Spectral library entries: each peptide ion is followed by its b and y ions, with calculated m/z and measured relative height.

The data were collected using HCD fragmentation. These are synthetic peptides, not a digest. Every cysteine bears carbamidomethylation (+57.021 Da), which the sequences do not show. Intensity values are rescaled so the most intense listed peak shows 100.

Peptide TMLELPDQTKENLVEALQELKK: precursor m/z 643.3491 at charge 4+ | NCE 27
mz 147.113, relInt 3, id y(1)
mz 233.095, relInt 41, id b(2)
mz 275.208, relInt 2, id y(2)
mz 346.180, relInt 7, id b(3)
mz 388.292, relInt 1, id y(3)
mz 415.261, relInt 1, id y(7)^2+
mz 475.222, relInt 4, id b(4)
mz 479.782, relInt 3, id y(8)^2+
mz 517.334, relInt 1, id y(4)
mz 529.316, relInt 2, id y(9)^2+
mz 588.306, relInt 3, id b(5)
mz 591.004, relInt 1, id y(15)^3+
mz 629.346, relInt 1, id y(16)^3+
mz 645.393, relInt 4, id y(5)
mz 661.697, relInt 59, id y(17)^3+
mz 699.391, relInt 43, id y(18)^3+
mz 707.401, relInt 2, id y(12)^2+
mz 742.406, relInt 34, id y(19)^3+
mz 757.382, relInt 2, id b(13)^2+
mz 758.477, relInt 3, id y(6)
mz 771.448, relInt 1, id y(13)^2+
mz 780.100, relInt 100, id y(20)^3+
mz 821.972, relInt 3, id y(14)^2+
mz 823.780, relInt 4, id y(21)^3+
mz 829.514, relInt 4, id y(7)
mz 886.002, relInt 2, id y(15)^2+
mz 943.515, relInt 3, id y(16)^2+
mz 958.557, relInt 10, id y(8)
mz 992.042, relInt 41, id y(17)^2+
mz 1048.583, relInt 5, id y(18)^2+
mz 1057.625, relInt 3, id y(9)
mz 1113.105, relInt 1, id y(19)^2+

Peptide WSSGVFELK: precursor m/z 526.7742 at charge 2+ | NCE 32
mz 147.113, relInt 66, id y(1)
mz 260.197, relInt 50, id y(2)
mz 274.119, relInt 26, id b(2)
mz 389.239, relInt 14, id y(3)
mz 536.308, relInt 48, id y(4)
mz 635.376, relInt 9, id y(5)
mz 692.398, relInt 42, id y(6)
mz 779.430, relInt 100, id y(7)
mz 866.462, relInt 97, id y(8)

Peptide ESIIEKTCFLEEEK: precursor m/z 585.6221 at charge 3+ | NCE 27
mz 147.113, relInt 4, id y(1)
mz 217.082, relInt 7, id b(2)
mz 276.155, relInt 7, id y(2)
mz 324.166, relInt 2, id y(5)^2+
mz 330.166, relInt 2, id b(3)
mz 397.700, relInt 2, id y(6)^2+
mz 405.198, relInt 5, id y(3)
mz 443.250, relInt 1, id b(4)
mz 477.715, relInt 2, id y(7)^2+
mz 528.239, relInt 1, id y(8)^2+
mz 534.241, relInt 14, id y(4)
mz 592.287, relInt 40, id y(9)^2+
mz 647.325, relInt 15, id y(5)
mz 656.808, relInt 85, id y(10)^2+
mz 713.350, relInt 100, id y(11)^2+
mz 769.892, relInt 24, id y(12)^2+
mz 794.393, relInt 11, id y(6)
mz 801.435, relInt 1, id b(7)
mz 813.408, relInt 7, id y(13)^2+
mz 954.424, relInt 6, id y(7)
mz 961.466, relInt 1, id b(8)
mz 1055.471, relInt 13, id y(8)
mz 1183.566, relInt 3, id y(9)
mz 1312.609, relInt 1, id y(10)

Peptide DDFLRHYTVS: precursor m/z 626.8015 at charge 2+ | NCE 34
mz 106.050, relInt 12, id y(1)
mz 205.118, relInt 23, id y(2)
mz 231.061, relInt 19, id b(2)
mz 306.166, relInt 3, id y(3)
mz 378.130, relInt 16, id b(3)
mz 392.690, relInt 51, id b(6)^2+
mz 474.222, relInt 54, id b(7)^2+
mz 511.775, relInt 7, id y(8)^2+
mz 524.746, relInt 67, id b(8)^2+
mz 569.288, relInt 3, id y(9)^2+
mz 574.280, relInt 10, id b(9)^2+
mz 606.288, relInt 4, id y(5)
mz 647.315, relInt 42, id b(5)
mz 762.389, relInt 11, id y(6)
mz 784.374, relInt 100, id b(6)
mz 875.473, relInt 11, id y(7)
mz 947.437, relInt 15, id b(7)
mz 1022.542, relInt 4, id y(8)
mz 1048.485, relInt 11, id b(8)

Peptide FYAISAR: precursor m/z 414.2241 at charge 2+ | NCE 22
mz 175.119, relInt 1, id y(1)
mz 223.640, relInt 1, id y(4)^2+
mz 246.156, relInt 1, id y(2)
mz 259.158, relInt 1, id y(5)^2+
mz 311.139, relInt 28, id b(2)
mz 333.188, relInt 12, id y(3)
mz 340.690, relInt 3, id y(6)^2+
mz 382.176, relInt 10, id b(3)
mz 446.272, relInt 19, id y(4)
mz 495.260, relInt 1, id b(4)
mz 517.309, relInt 100, id y(5)
mz 582.292, relInt 1, id b(5)
mz 680.373, relInt 12, id y(6)

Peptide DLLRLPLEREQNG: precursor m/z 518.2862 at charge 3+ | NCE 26
mz 190.082, relInt 5, id y(2)
mz 229.118, relInt 25, id b(2)
mz 249.655, relInt 3, id b(4)^2+
mz 306.197, relInt 8, id b(5)^2+
mz 318.141, relInt 1, id y(3)
mz 342.202, relInt 1, id b(3)
mz 354.724, relInt 18, id b(6)^2+
mz 411.266, relInt 3, id b(7)^2+
mz 471.736, relInt 4, id y(8)^2+
mz 475.787, relInt 1, id b(8)^2+
mz 498.303, relInt 9, id b(4)
mz 553.838, relInt 4, id b(9)^2+
mz 603.284, relInt 4, id y(5)
mz 606.328, relInt 13, id y(10)^2+
mz 611.388, relInt 24, id b(5)
mz 618.359, relInt 6, id b(10)^2+
mz 662.870, relInt 100, id y(11)^2+
mz 682.388, relInt 49, id b(11)^2+
mz 708.440, relInt 1, id b(6)
mz 719.412, relInt 1, id y(12)^2+
mz 732.327, relInt 12, id y(6)
mz 739.410, relInt 11, id b(12)^2+
mz 821.524, relInt 2, id b(7)
mz 845.411, relInt 3, id y(7)
mz 942.464, relInt 2, id y(8)